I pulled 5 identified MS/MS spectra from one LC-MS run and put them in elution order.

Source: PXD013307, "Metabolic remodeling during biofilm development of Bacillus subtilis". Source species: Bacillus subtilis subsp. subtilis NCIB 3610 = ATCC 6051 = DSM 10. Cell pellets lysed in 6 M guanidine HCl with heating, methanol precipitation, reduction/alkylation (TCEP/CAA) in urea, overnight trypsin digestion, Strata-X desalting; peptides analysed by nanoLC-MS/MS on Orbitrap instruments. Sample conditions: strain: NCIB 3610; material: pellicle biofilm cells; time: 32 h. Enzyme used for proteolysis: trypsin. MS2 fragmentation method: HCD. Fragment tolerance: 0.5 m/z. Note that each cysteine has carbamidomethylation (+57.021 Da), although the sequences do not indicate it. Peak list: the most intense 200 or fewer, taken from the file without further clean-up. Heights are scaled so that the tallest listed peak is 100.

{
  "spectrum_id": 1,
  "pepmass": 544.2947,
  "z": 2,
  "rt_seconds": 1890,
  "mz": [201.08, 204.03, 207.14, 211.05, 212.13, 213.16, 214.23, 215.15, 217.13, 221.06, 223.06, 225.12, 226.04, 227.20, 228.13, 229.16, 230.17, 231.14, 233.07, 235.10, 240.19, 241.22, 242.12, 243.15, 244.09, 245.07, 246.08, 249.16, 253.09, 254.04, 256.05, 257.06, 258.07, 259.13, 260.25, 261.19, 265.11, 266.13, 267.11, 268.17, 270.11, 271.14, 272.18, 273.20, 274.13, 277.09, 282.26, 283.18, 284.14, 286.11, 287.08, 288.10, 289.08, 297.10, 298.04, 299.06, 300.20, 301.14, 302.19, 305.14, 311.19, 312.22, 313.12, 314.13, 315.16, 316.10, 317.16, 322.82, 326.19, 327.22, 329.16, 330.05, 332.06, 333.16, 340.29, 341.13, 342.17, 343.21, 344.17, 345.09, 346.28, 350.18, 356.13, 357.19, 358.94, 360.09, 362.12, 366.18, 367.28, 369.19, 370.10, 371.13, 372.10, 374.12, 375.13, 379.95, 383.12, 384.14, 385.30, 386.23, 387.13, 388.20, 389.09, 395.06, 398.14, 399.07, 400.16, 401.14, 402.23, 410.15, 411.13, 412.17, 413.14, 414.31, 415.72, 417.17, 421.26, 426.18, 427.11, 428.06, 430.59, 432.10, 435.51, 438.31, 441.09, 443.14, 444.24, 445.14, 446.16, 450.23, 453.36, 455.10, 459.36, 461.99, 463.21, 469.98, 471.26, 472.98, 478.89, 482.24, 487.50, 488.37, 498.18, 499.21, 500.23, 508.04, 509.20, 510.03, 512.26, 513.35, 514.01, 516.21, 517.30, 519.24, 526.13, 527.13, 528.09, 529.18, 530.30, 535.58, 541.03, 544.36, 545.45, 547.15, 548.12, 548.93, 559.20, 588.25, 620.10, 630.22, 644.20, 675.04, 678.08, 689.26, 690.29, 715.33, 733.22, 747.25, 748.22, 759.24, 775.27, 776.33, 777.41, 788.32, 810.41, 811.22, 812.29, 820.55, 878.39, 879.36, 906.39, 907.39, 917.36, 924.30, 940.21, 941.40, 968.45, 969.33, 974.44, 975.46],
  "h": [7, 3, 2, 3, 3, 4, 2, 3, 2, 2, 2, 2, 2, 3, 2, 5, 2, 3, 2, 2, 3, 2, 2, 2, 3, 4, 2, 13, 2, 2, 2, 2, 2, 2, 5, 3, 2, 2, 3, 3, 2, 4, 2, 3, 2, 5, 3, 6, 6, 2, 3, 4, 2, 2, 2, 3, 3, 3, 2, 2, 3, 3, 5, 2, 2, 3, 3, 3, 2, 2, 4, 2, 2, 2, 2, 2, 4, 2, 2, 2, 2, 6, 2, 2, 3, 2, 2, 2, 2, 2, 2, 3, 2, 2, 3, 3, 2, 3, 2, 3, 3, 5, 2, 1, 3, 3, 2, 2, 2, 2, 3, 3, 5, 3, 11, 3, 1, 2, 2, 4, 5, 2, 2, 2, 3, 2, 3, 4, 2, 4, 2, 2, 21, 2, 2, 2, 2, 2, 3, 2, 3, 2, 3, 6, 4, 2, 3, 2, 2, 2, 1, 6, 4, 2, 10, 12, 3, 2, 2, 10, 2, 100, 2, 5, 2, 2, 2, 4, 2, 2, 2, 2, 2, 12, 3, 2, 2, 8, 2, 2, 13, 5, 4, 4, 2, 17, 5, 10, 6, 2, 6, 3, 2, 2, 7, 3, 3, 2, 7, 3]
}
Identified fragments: 260.25 (y2); 388.20 (y3); 588.25 (y5); 689.26 (y6); 820.55 (y7); 917.36 (y8); 459.36 (y8++); 974.44 (y9); 240.19 (a3); 535.58 (precursor-H2O++); 690.29 (y6 isotope); 975.46 (y9 isotope)
Potential peptides:
* IGPMTAEQLK [confident]
Molecular formula: C47H82N12O15S | Precursor error: +0.5 ppm | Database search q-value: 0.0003

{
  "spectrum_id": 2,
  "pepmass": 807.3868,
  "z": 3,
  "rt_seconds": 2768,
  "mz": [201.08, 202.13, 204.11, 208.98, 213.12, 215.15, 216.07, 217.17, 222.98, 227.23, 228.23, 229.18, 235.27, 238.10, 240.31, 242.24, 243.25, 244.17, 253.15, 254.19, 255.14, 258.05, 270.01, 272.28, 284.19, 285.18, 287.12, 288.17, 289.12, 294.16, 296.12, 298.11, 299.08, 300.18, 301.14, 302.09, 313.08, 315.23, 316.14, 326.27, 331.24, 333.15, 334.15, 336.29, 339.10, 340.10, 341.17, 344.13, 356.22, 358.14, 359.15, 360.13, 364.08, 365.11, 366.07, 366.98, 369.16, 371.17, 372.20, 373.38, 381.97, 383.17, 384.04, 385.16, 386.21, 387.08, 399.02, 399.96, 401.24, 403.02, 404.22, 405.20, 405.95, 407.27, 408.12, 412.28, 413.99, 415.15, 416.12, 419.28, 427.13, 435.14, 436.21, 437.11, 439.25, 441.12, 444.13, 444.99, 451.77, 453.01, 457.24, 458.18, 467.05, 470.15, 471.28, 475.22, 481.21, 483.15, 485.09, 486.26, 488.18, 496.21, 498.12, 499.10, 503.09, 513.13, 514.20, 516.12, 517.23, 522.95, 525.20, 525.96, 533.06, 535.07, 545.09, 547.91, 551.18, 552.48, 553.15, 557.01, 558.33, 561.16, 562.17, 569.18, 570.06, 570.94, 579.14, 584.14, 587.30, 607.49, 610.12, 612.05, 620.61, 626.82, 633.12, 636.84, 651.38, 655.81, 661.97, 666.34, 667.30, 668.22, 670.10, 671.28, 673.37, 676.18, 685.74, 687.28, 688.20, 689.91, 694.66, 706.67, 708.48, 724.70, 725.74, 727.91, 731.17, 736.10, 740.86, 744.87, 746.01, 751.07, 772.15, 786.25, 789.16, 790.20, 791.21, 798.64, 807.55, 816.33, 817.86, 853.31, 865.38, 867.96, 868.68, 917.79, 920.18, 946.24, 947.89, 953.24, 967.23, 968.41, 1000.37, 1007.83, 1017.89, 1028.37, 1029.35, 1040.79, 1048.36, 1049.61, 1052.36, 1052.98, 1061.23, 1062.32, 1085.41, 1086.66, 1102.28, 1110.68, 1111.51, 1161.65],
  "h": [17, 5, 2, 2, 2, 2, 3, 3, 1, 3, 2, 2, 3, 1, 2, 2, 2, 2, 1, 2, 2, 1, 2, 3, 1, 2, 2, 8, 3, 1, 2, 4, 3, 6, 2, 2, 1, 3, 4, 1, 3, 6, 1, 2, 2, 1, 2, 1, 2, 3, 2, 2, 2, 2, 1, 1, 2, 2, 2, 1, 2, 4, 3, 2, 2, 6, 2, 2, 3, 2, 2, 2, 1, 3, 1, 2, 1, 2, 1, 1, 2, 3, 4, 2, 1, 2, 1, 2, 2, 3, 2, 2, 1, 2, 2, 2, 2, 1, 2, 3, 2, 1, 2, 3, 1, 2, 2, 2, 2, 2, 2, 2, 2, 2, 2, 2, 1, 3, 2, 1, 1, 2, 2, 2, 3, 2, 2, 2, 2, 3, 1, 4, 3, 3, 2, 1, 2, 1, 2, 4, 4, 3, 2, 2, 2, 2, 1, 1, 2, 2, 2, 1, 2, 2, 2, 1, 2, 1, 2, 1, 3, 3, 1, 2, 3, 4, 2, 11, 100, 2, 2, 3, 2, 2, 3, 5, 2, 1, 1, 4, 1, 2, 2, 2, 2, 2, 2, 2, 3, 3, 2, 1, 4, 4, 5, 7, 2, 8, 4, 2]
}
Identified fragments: 204.11 (y2); 333.15 (y3); 865.38 (y7); 1028.37 (y8); 1085.41 (y9); 867.96 (y15++); 1110.68 (y20++); 201.08 (b2); 300.18 (b3); 387.08 (b4); 587.30 (b6)
Potential peptides:
* TVVSEAVTNAIIHGYEENCEGK [confident]
Molecular formula: C102H162N28O38S | Precursor error: +2.5 ppm | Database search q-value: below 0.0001

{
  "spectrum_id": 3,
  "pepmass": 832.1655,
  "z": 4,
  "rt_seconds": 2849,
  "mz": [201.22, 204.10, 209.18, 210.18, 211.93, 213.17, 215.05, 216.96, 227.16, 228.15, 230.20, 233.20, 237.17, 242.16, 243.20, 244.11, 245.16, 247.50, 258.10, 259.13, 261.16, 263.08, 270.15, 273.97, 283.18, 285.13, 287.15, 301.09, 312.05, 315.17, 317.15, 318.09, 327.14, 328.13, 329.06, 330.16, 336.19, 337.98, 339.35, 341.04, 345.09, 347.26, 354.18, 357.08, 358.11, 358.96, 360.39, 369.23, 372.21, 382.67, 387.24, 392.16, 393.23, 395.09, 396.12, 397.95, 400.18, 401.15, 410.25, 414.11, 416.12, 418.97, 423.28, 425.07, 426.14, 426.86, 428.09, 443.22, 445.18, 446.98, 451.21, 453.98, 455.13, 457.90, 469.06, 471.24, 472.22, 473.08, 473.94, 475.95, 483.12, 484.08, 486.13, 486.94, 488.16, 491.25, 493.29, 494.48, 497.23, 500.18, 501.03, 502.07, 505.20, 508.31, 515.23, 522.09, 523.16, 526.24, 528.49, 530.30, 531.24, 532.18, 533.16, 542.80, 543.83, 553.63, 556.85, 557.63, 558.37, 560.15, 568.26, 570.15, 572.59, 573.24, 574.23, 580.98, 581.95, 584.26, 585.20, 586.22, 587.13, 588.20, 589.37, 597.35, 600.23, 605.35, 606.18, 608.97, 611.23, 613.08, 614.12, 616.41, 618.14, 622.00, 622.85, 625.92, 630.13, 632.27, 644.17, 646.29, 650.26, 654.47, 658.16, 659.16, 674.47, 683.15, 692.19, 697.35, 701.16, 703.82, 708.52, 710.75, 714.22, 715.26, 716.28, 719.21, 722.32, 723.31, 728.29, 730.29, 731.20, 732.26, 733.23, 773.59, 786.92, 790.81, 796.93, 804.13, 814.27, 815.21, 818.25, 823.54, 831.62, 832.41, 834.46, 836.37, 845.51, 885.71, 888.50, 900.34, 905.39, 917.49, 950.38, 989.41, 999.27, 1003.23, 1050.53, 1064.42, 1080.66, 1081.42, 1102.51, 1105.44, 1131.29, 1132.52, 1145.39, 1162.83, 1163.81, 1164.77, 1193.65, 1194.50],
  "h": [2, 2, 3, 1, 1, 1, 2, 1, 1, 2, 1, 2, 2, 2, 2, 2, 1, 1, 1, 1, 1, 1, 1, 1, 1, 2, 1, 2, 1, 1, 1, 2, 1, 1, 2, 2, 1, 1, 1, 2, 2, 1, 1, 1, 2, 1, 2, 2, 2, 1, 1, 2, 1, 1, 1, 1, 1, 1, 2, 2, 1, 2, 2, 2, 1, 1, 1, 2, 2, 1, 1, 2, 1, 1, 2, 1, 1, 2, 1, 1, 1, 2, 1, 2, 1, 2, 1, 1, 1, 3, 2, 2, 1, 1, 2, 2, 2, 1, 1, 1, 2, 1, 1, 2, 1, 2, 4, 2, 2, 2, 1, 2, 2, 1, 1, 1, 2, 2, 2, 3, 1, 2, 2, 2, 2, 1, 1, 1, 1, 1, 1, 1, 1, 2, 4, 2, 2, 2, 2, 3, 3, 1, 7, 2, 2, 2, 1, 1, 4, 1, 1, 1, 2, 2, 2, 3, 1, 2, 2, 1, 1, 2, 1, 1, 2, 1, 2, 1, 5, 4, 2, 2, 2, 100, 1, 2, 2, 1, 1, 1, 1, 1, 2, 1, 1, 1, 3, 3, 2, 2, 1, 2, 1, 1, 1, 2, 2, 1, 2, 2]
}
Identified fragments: 204.10 (y2); 392.16 (y4); 491.25 (y5); 845.51 (y8); 1105.44 (y10); 1162.83 (y11); 917.49 (y19++); 423.28 (b4); 522.09 (b5); 650.26 (b6); 369.23 (b7++); 836.37 (b8); 950.38 (b9); 1193.65 (b11); 597.35 (b11++); 1163.81 (y11 isotope)
Potential peptides:
* HDGIVQSVNQDIADGATGDQAAGPYIQIVSTGK [probable]
Molecular formula: C141H225N41O52 | Precursor error: +3.2 ppm | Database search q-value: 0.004

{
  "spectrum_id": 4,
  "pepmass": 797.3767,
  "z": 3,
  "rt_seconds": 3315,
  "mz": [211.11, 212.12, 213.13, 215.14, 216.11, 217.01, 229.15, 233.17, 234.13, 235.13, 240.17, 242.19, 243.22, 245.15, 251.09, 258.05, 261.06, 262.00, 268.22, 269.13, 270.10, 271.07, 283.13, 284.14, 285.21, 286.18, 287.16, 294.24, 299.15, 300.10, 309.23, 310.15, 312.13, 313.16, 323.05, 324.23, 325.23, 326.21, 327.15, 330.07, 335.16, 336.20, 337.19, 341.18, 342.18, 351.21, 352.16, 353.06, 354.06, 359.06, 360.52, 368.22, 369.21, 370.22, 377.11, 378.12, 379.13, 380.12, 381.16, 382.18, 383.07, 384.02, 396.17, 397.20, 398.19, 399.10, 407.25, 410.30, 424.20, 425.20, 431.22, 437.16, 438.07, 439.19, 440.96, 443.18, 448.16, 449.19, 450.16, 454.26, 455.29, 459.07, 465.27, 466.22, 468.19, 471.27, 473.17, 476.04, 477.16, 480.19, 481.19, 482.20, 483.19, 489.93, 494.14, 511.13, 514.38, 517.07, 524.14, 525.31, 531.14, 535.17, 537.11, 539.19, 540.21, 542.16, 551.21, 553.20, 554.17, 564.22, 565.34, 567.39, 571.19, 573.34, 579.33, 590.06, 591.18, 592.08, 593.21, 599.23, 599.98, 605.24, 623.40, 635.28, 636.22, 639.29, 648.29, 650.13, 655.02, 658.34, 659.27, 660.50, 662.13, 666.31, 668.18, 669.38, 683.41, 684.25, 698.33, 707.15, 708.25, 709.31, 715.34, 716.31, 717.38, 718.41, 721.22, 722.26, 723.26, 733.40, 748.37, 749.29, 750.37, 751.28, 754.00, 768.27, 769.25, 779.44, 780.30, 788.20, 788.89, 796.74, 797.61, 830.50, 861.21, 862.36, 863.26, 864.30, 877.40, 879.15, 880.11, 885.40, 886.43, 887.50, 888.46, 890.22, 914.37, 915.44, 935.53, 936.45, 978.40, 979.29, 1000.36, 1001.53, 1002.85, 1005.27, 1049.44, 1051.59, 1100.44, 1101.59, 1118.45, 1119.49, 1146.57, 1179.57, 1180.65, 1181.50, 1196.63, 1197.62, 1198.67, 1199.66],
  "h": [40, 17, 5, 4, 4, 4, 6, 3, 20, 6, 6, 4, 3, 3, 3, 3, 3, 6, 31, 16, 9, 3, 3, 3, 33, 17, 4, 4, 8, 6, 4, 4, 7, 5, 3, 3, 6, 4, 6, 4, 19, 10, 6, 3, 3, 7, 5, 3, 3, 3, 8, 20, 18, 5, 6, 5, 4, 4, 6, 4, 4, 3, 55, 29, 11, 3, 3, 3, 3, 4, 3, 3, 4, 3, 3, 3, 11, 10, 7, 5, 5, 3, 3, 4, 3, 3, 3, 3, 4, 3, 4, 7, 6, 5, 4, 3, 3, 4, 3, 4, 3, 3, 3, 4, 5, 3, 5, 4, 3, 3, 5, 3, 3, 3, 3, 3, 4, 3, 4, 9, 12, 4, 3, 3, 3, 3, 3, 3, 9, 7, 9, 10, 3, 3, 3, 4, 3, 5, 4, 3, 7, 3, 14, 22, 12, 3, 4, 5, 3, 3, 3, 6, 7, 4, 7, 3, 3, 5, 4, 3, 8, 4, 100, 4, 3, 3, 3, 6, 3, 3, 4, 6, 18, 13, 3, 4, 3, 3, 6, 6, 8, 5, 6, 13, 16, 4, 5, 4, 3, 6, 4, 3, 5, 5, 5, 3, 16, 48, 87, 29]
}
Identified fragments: 381.16 (y3); 468.19 (y4); 605.24 (y5); 978.40 (y8); 1196.63 (y10); 599.23 (y10++); 877.40 (b8); 979.29 (y8 isotope)
Potential peptides:
* SSIETNNMGFLFAPLYHSSM[+15.9949]K [probable]
Molecular formula: C106H160N26O33S2 | Precursor error: +0.0 ppm | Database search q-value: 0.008

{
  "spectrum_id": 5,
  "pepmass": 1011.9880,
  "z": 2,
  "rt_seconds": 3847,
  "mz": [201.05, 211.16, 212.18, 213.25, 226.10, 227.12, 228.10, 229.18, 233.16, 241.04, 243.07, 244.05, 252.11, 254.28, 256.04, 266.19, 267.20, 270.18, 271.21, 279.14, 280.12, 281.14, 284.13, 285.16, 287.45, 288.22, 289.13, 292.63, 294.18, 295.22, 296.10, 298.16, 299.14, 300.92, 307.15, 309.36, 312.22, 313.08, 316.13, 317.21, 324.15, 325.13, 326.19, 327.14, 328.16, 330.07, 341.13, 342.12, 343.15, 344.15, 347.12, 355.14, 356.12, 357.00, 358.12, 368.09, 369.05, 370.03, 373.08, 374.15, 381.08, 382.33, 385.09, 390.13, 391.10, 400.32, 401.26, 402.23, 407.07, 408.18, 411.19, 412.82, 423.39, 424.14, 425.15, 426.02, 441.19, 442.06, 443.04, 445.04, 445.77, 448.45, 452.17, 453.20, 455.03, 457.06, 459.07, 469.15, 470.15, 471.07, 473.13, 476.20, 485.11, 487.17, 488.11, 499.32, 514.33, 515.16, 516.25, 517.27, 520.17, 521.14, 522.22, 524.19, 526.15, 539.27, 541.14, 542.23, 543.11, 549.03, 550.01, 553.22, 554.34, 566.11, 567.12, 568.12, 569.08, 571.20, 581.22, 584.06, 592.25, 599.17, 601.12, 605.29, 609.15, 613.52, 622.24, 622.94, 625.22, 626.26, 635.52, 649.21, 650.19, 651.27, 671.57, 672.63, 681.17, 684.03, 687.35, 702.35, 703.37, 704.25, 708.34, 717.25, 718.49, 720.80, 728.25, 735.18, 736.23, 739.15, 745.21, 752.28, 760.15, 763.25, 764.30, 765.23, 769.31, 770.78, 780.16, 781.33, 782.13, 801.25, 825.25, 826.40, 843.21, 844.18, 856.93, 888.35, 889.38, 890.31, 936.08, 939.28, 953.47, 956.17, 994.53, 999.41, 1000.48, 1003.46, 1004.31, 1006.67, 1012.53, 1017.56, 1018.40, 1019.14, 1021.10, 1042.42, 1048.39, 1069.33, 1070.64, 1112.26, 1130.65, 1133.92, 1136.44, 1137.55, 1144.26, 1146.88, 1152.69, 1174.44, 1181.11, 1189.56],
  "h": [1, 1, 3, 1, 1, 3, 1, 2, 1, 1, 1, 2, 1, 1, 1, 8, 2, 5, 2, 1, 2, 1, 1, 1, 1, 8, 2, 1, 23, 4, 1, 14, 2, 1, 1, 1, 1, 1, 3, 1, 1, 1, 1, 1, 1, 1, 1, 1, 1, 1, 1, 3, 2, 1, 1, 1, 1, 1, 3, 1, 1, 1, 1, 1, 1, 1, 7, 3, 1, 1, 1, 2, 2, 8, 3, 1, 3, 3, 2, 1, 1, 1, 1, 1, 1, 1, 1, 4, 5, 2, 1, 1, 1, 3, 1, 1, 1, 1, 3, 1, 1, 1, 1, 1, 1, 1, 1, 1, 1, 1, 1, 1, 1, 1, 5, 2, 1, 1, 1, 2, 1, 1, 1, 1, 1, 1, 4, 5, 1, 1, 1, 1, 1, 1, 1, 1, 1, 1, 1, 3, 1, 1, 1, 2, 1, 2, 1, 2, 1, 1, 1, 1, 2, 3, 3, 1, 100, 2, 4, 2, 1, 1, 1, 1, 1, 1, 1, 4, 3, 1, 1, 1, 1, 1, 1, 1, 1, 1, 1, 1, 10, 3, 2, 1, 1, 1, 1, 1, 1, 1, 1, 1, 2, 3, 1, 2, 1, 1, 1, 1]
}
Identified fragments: 288.22 (y2); 401.26 (y3); 516.25 (y4); 702.35 (y5); 888.35 (y6); 1017.56 (y7); 622.24 (y9++); 769.31 (y12++); 316.13 (b2); 373.08 (b3); 487.17 (b4); 270.18 (y2-H2O); 298.16 (b2-H2O); 355.14 (b3-H2O); 469.15 (b4-H2O); 470.15 (b4-NH3); 567.12 (b5-NH3); 763.25 (b7-NH3); 374.15 (b3 isotope); 488.11 (b4 isotope); 517.27 (y4 isotope); 568.12 (b5-NH3 isotope); 703.37 (y5 isotope); 1018.40 (y7 isotope)
Potential peptides:
* EWGNPPVPEEWWDIIR [confident]
Molecular formula: C96H131N23O26 | Precursor error: -1.0 ppm | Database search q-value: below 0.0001